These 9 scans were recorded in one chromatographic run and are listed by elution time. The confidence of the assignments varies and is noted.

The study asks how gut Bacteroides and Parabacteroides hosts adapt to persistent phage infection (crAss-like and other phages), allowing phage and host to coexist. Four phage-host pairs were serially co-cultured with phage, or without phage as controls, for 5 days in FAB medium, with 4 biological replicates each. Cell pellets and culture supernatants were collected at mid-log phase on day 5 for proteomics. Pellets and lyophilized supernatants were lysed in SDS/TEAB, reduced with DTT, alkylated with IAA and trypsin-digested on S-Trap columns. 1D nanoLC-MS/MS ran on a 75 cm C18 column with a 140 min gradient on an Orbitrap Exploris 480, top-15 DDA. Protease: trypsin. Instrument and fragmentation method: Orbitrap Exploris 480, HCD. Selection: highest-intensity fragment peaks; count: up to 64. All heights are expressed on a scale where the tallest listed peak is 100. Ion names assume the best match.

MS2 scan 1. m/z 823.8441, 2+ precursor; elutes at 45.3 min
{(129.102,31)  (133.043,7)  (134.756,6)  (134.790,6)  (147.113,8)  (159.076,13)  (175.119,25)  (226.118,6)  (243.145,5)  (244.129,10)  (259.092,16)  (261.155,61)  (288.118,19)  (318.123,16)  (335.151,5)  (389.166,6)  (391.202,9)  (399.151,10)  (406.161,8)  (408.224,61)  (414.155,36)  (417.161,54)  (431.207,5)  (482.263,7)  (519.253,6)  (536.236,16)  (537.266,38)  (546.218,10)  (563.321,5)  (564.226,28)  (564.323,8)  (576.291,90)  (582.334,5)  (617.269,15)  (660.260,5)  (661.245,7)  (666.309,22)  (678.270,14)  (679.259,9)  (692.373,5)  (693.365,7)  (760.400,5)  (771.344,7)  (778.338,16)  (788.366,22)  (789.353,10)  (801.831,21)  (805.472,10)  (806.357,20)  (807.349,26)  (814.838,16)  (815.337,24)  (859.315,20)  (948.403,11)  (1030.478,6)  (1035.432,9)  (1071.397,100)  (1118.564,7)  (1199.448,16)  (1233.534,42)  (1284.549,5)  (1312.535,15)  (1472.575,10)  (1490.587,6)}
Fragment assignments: 175.119 y(1), 335.151 y(2), 576.291 y(4), 788.366 y(6), 948.403 y(7), 1035.432 y(8), 1233.534 y(10), 617.269 y(10)^2, 414.155 b(4), 859.315 b(8), 1071.397 b(10), 1199.448 b(11), 1312.535 b(12), 1472.575 b(13), 318.123 y(2)-17, 431.207 y(3)-17, 771.344 y(6)-17, 1284.549 a(12), 814.838 p-18^2, 815.337 p-17^2, 133.043 C(cam) immonium
Call: C(pyrocam)GGRPTSC(cam)PDQLC(cam)R, more likely than not

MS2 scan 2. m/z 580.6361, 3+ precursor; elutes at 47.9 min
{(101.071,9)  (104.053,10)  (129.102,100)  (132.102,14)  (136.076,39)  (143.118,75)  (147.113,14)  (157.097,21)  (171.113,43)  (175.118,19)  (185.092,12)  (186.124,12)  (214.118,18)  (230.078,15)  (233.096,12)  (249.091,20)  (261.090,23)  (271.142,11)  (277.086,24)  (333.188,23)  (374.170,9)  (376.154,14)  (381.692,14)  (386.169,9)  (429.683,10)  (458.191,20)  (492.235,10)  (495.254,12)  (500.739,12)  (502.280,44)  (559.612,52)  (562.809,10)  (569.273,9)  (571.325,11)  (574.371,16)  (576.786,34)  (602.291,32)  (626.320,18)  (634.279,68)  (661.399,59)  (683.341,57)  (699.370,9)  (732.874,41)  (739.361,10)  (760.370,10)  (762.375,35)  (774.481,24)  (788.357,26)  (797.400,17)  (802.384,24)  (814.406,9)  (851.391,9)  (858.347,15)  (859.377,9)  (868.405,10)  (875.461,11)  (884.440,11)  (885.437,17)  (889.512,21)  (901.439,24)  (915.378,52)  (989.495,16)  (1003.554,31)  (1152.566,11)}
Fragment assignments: 147.113 y(1), 884.440 y(8), 171.113 b(2), 1152.566 b(13), 129.102 y(1)-18, 699.370 y(6)-17, 739.361 b(9)-18, 143.118 a(2), 101.071 Q immonium
Call: AVAGAATQSVAD(-h2o)QEAIQK, less likely; AVAGAAT(-h2o)QSVADQEAIQK, less likely; AVAGAATQS(-h2o)VADQEAIQK, less likely
Same sequence; the site is what is uncertain.

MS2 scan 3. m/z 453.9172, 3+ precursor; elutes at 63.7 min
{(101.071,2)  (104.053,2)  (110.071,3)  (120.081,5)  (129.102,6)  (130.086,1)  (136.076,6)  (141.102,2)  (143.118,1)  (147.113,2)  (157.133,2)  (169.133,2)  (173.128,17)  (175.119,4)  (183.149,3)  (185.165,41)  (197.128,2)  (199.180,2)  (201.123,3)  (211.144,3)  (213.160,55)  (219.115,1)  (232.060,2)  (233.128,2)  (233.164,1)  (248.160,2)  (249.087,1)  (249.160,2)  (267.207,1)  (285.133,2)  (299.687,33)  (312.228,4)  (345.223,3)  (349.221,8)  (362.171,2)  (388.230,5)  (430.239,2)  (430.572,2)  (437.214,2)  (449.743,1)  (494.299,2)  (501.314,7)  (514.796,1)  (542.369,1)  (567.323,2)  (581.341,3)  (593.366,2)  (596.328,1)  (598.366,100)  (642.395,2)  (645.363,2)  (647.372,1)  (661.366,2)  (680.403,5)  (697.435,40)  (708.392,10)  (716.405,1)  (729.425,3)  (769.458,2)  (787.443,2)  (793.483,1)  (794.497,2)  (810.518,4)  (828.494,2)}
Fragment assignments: 175.119 y(1), 645.363 y(5), 716.405 y(6), 787.443 y(7), 514.796 y(9)^2, 596.328 y(10)^2, 430.239 y(11)^3, 449.743 y(8)-17^2, 141.102 a(2), 101.071 Q immonium, 136.076 Y immonium, 430.572 y(11)^3 13C
Call: APYLQAADNKLR, more likely than not

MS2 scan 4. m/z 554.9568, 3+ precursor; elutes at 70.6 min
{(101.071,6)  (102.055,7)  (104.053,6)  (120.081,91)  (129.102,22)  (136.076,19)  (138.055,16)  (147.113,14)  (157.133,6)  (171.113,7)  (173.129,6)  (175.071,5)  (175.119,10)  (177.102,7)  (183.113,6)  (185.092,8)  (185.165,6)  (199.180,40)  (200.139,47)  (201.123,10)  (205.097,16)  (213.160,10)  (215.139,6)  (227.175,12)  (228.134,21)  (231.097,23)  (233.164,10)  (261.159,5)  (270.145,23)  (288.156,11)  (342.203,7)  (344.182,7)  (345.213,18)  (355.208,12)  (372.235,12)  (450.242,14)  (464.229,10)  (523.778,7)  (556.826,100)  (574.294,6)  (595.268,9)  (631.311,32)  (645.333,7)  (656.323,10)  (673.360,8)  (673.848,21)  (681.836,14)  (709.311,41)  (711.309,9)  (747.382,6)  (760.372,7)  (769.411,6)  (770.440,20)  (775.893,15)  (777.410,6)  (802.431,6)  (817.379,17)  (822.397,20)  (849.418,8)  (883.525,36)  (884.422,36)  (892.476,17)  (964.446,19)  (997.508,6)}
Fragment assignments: 147.113 y(1), 631.311 y(12)^2, 201.123 b(2), 288.156 b(3), 129.102 y(1)-18, 183.113 b(2)-18, 270.145 b(3)-18, 173.129 a(2), 101.071 Q immonium, 102.055 E immonium, 120.081 F immonium
Call: SLSIPGFAEAQGDIEK with an M+1 precursor, about even

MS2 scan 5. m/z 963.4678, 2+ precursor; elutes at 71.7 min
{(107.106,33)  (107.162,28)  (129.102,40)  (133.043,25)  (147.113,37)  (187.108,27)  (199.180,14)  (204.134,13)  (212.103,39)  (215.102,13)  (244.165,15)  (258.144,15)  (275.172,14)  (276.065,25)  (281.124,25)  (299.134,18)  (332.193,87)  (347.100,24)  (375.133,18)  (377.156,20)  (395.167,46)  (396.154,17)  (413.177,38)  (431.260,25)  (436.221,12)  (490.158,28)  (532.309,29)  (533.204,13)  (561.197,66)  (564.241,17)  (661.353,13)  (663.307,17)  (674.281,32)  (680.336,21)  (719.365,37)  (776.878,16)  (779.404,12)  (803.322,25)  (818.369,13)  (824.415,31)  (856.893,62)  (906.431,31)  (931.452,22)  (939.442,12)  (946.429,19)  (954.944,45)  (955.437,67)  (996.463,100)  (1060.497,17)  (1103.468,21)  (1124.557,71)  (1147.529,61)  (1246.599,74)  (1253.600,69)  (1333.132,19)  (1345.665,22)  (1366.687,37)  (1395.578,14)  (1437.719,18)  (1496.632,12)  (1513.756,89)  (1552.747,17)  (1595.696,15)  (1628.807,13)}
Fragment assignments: 147.113 y(1), 204.134 y(2), 436.221 y(4), 818.369 y(8), 931.452 y(9), 1060.497 y(10), 1147.529 y(11), 1246.599 y(12), 1345.665 y(13), 1513.756 y(15), 212.103 b(2), 299.134 b(3), 413.177 b(4), 680.336 b(7), 779.404 b(8), 129.102 y(1)-18, 187.108 y(2)-17, 281.124 b(3)-18, 395.167 b(4)-18, 396.154 b(4)-17, 564.241 b(6)-17, 663.307 b(7)-17, 954.944 p-17^2
Call: NPSNPAVVSEID(-h2o)GEVTMGK, about even; NPSNPAVVSEIDGE(-h2o)VTMGK, less likely
Same sequence; the site is what is uncertain.

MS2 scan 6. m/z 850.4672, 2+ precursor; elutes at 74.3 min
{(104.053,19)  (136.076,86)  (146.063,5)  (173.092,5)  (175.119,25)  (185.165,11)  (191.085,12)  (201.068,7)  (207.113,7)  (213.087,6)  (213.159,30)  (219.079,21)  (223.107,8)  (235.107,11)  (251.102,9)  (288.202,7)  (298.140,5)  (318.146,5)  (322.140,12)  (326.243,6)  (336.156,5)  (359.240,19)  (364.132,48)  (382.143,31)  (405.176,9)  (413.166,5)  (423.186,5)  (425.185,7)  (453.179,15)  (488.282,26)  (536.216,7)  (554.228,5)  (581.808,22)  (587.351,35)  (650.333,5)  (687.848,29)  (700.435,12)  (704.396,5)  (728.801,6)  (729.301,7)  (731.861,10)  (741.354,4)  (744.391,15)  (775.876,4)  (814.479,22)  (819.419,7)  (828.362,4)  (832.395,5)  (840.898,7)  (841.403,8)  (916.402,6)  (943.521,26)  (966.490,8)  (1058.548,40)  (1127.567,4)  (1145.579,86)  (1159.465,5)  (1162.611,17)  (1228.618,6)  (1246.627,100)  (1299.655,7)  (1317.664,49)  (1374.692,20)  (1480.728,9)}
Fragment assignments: 704.396 y(6), 819.419 y(7), 966.490 y(8), 1162.611 y(10), 581.808 y(10)^2, 1374.692 y(12), 687.848 y(12)^2, 744.391 y(13)^2, 213.159 b(2), 326.243 b(3), 1145.579 y(10)-17, 185.165 a(2)
Call: VILPDPVFN(deam)DQKVSK, more likely than not

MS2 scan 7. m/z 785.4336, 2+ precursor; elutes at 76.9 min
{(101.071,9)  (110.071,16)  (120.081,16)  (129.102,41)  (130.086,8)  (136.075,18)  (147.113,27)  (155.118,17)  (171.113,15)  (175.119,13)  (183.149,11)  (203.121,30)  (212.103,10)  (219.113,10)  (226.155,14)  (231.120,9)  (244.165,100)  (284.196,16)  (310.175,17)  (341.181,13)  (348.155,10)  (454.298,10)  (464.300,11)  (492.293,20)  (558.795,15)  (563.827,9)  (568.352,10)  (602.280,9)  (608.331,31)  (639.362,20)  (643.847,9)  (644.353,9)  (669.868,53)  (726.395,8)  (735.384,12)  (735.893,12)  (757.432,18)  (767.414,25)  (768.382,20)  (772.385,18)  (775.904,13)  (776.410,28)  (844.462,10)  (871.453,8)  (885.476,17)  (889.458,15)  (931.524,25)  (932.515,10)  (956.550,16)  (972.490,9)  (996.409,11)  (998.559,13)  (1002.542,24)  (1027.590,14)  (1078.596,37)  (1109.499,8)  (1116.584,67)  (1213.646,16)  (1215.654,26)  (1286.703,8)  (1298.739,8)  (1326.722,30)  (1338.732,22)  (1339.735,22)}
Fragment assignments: 147.113 y(1), 310.175 y(2), 602.280 y(4), 772.385 y(6), 885.476 y(7), 998.559 y(8), 563.827 y(9)^2, 1338.732 y(11), 669.868 y(11)^2, 735.384 y(12)^2, 231.120 b(2), 129.102 y(1)-18, 130.086 y(1)-17, 726.395 y(12)-18^2, 203.121 a(2), 776.410 p-17^2, 284.196 internal LLG, 341.181 internal PDK, 136.075 Y immonium, 735.893 y(12)^2 13C, 1339.735 y(11) 13C
Call: VMPDKLLGIYEYK with an M+1 precursor, highly likely

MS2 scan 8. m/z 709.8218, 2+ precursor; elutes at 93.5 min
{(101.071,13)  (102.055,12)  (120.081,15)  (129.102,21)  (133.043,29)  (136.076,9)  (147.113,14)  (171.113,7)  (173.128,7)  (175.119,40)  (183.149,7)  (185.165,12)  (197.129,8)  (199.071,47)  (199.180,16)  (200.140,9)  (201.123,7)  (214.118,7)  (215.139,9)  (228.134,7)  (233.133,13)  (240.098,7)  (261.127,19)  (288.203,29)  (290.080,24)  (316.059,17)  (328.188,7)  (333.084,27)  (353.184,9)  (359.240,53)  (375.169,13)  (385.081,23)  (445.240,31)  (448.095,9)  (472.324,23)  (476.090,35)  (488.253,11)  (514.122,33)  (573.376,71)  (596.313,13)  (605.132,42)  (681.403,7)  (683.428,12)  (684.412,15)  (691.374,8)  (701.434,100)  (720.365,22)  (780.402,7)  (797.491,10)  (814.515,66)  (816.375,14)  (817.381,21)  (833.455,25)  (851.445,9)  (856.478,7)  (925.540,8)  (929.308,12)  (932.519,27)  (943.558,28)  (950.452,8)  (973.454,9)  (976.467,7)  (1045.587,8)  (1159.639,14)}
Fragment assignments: none
Call: unknown

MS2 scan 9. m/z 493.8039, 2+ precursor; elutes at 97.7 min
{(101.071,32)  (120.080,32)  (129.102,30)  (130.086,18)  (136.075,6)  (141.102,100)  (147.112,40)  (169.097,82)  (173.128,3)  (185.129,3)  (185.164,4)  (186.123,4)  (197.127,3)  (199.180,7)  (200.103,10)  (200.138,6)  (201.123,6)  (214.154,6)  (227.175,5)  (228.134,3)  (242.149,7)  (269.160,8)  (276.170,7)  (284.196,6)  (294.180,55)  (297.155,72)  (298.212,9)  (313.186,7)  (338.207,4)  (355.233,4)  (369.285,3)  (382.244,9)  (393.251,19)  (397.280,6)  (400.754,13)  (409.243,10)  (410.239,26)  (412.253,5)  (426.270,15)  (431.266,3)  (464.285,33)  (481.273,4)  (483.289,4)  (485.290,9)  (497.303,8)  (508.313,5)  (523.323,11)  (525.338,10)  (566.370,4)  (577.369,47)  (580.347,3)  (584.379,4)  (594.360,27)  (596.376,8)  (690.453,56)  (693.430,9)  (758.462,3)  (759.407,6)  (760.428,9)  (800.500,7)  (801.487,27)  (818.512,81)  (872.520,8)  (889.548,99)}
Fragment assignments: 147.112 y(1), 294.180 y(2), 393.251 y(3), 464.285 y(4), 577.369 y(5), 690.453 y(6), 818.512 y(7), 889.548 y(8), 169.097 b(2), 297.155 b(3), 410.239 b(4), 523.323 b(5), 594.360 b(6), 693.430 b(7), 129.102 y(1)-18, 130.086 y(1)-17, 276.170 y(2)-18, 801.487 y(7)-17, 872.520 y(8)-17, 141.102 a(2), 269.160 a(3), 382.244 a(4), 485.290 p-17^2, 185.129 internal IA, 199.180 internal II-28, 200.103 internal AQ, 214.154 internal QI-28, 227.175 internal II, 242.149 internal QI, 284.196 internal IAV, 298.212 internal IIA, 313.186 internal AQI, 355.233 internal QII, 397.280 internal IIAV, 426.270 internal AQII, 431.266 internal IAVF, 101.071 Q immonium, 120.080 F immonium
Call: PAQIIAVFK, almost certain